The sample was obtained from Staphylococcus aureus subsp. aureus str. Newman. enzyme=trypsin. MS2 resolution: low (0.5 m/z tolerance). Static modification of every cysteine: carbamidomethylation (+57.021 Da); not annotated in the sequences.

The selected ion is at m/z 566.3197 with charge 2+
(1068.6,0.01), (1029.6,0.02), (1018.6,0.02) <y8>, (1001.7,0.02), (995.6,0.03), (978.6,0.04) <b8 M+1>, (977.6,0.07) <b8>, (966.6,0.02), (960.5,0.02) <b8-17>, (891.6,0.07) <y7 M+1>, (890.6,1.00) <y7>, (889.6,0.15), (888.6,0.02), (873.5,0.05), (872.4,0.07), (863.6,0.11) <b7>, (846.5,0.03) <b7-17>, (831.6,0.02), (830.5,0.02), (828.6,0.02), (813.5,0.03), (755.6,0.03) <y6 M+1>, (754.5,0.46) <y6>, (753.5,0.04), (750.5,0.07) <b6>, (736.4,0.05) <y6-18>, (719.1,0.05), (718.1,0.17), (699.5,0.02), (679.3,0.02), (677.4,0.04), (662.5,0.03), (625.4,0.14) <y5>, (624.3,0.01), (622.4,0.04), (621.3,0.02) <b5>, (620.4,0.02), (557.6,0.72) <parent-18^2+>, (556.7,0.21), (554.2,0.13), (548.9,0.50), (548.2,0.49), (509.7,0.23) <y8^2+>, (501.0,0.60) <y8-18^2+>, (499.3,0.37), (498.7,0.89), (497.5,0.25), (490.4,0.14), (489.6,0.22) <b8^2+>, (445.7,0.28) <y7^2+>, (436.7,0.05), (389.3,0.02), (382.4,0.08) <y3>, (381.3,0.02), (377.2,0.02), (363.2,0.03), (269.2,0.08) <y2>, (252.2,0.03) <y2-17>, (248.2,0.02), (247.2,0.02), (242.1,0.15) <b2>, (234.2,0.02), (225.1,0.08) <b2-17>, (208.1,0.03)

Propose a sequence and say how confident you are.
IQK[Label:13C(6)15N(2)]ENEINK[Label:13C(6)15N(2)]
Confidence: 0.99

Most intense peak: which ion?
The peak at m/z 890.6 belongs to y7, i.e. the last 7 residues (KENEINK), charge 1+.

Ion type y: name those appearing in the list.
y2, y3, y5, y6, y7 and y8.